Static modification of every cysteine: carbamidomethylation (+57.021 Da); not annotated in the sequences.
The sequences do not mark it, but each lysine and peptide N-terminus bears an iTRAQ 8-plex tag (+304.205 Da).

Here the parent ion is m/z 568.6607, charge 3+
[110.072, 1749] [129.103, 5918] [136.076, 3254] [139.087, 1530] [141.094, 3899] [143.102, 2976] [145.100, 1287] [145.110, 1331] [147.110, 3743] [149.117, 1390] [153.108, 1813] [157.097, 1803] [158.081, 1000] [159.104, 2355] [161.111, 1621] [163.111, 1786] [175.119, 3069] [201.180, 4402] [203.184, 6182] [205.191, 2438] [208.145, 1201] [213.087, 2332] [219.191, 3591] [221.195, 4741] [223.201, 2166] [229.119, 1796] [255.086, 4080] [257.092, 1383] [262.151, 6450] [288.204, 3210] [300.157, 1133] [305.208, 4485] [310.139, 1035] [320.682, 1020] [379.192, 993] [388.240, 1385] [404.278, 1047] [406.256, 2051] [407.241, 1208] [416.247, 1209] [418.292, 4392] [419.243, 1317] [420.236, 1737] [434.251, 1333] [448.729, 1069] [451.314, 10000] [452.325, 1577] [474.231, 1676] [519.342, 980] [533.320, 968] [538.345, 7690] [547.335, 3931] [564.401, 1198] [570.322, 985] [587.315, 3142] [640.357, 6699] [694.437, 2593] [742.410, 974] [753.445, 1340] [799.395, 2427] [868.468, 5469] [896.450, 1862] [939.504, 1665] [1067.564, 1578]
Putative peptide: TYALN[+0.9840]AAGVSK
Certainty: confident, 99%
Chemical formula: C62[13C]14H126N18[15N]2O23
Monoisotopic mass: 1702.9715 Da
Precursor error: -6.6 ppm
Share of listed intensity explained: 25%
Backbone bonds with an ion: 9 of 10
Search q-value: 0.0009
What each peak is: 451.31 y1; 538.35 y2; 694.44 y4; 406.26 b1; 640.36 b3; 753.45 b4; 868.47 b5; 939.50 b6; 1067.56 b8; 136.08 immonium Y

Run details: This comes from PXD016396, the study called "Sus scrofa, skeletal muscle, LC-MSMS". Origin (species): Sus scrofa domesticus. Sample conditions: run type: fraction series; strain: Duroc x Landrace x Large White crossbred; material: longissimus dorsi skeletal muscle; multiplexed diets: control (1.31% lysine), lysine deficiency (0.83% lysine), lysine rescue, pooled reference; fraction: 14. The sample was digested using trypsin. Spectra were acquired by HCD fragmentation; the instrument was Orbitrap Fusion.